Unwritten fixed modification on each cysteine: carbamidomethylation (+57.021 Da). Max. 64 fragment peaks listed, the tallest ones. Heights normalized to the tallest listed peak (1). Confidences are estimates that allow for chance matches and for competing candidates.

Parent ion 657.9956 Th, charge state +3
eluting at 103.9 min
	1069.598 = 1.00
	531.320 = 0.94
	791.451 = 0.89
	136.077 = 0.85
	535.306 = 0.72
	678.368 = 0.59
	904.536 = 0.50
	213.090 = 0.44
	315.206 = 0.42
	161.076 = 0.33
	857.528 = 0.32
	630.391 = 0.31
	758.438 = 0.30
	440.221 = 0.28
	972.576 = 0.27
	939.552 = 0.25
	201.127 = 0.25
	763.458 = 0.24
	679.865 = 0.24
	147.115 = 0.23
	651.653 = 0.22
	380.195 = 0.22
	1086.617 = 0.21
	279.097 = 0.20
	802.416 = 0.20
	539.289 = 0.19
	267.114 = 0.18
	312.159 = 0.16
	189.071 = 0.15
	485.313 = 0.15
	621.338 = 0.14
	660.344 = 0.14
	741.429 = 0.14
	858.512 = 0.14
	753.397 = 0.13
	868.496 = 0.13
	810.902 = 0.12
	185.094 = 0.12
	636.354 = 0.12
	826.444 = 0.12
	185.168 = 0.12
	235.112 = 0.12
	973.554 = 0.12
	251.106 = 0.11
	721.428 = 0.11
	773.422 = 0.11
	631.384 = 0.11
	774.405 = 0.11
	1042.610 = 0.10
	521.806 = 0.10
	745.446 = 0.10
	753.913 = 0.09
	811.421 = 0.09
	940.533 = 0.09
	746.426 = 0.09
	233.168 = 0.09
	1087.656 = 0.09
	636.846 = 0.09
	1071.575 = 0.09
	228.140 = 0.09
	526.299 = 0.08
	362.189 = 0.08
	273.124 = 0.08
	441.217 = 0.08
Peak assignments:
147.115	y1 +K
315.206	y3 +PA
485.313	y5 +GL
721.428	y7 +HV
868.496	y8 +F
939.552	y9 +A
1086.617	y10 +F
636.354	y12++ +GQ
679.865	y13++ +S
753.397	y14++ +F
810.902	y15++ +D
189.071	b2 +GM
201.127	y2-NH3
1069.598	y10-NH3
535.306	y10-NH3++
802.416	y15-NH3++
161.076	a2
273.124	internal SGQ
136.077	imm Y
Possible identities:
1) GMYDFSGQFAFHVGLPAK - very strong
Chemical formula: C93H130N22O24S
Calculated mass: 1970.9349 Da
Error: +15.2 ppm
Share of listed intensity explained: 38%
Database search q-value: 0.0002
Neutral mass: 1970.965 Da
Cleavage: one end was not made by the enzyme
Residues the ladder does not order: G1-M2, G7-Q8, H12-V13, G14-L15, P16-A17

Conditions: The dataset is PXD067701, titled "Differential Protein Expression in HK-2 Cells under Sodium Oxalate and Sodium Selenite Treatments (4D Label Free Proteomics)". The sample material stems from Homo sapiens. The sample: strain: HK-2; material: cells. The proteins underwent trypsin digestion. Instrument: Q Exactive; fragmentation: HCD.